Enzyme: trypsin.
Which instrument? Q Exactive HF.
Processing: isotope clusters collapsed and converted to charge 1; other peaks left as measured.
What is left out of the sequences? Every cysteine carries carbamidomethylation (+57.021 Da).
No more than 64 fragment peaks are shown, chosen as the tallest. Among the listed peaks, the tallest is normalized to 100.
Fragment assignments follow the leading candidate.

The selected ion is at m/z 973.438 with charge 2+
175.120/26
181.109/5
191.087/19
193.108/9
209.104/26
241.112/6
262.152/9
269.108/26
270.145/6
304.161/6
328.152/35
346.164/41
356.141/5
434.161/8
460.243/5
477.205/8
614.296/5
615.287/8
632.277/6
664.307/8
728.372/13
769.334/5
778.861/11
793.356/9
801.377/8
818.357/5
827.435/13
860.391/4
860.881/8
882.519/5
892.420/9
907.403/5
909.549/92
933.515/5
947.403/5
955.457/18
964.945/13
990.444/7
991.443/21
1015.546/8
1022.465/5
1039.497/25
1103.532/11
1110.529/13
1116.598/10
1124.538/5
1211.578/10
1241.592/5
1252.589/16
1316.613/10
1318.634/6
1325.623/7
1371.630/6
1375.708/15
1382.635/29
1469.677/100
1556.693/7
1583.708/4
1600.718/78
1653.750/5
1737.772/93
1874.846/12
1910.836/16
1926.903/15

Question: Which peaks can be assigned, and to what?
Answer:
175.120: y1
304.161: y2
664.307: y5
793.356: y6
892.420: y7
1039.497: y8
1110.529: y9
1211.578: y10
1325.623: y11
1382.635: y12
1469.677: y13
1600.718: y14
1737.772: y15
1874.846: y16
209.104: b2
346.164: b3
477.205: b4
1022.465: y8-NH3
1583.708: y14-NH3
860.391: y15-H2O++
860.881: y15-NH3++
328.152: b3-H2O
181.109: a2
241.112: internal HM-CO
269.108: internal HM
356.141: internal HMS

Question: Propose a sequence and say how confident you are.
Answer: AHHMSGNTAFVESLCER (0.99)

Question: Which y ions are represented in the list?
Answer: y1, y2, y5, y6, y7, y8, y9, y10, y11, y12, y13, y14, y15 and y16.